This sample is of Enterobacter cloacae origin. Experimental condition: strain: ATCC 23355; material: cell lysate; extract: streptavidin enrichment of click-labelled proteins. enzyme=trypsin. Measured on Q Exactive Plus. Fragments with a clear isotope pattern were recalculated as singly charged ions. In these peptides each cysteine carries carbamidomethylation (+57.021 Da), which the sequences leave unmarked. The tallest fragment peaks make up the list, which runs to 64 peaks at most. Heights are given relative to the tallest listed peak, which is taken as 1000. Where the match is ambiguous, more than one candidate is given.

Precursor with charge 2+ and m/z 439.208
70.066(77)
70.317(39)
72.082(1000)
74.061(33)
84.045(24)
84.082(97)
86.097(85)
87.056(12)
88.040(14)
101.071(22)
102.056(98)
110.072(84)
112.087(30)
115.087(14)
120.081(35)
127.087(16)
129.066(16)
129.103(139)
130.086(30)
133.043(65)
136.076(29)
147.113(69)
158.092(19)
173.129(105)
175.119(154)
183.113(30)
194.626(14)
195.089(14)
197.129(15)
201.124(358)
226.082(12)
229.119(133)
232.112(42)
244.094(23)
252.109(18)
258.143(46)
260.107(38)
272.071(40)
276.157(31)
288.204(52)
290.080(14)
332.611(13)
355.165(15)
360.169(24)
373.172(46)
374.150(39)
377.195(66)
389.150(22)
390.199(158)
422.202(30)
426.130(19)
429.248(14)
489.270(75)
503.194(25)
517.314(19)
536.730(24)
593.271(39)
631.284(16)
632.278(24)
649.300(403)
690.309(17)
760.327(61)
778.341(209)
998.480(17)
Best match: VECVNEK
Assignment confidence: 99%
Other candidates: none
PTMs: only the fixed ones
Elemental formula: C35H60N10O14S
Calculated monoisotopic mass: 876.4011 Da
Matched intensity: 73%
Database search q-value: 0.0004
Residues whose order the peaks leave open: none
Fragment annotation:
70.066(77) (?)
70.317(39) (?)
72.082(1000) (imm V)
74.061(33) (?)
84.045(24) (imm E-H2O)
84.082(97) (imm K-NH3)
86.097(85) (?)
87.056(12) (imm N)
88.040(14) (?)
101.071(22) (?)
102.056(98) (imm E)
110.072(84) (?)
112.087(30) (?)
115.087(14) (?)
120.081(35) (?)
127.087(16) (?)
129.066(16) (?)
129.103(139) (y1-H2O)
130.086(30) (y1-NH3)
133.043(65) (imm C(cam))
136.076(29) (?)
147.113(69) (y1)
158.092(19) (?)
173.129(105) (?)
175.119(154) (?)
183.113(30) (?)
194.626(14) (?)
195.089(14) (?)
197.129(15) (?)
201.124(358) (a2)
226.082(12) (internal-NE-H2O)
229.119(133) (b2)
232.112(42) (internal-CV-CO)
244.094(23) (internal-NE)
252.109(18) (?)
258.143(46) (y2-H2O)
260.107(38) (internal-CV)
272.071(40) (internal-EC-H2O)
276.157(31) (y2)
288.204(52) (?)
290.080(14) (internal-EC)
332.611(13) (?)
355.165(15) (?)
360.169(24) (?)
373.172(46) (y3-NH3)
374.150(39) (internal-CVN)
377.195(66) (?)
389.150(22) (b3)
390.199(158) (y3)
422.202(30) (?)
426.130(19) (?)
429.248(14) (?)
489.270(75) (y4)
503.194(25) (internal-ECVN)
517.314(19) (?)
536.730(24) (?)
593.271(39) (?)
631.284(16) (y5-H2O)
632.278(24) (y5-NH3)
649.300(403) (y5)
690.309(17) (?)
760.327(61) (y6-H2O)
778.341(209) (y6)
998.480(17) (?)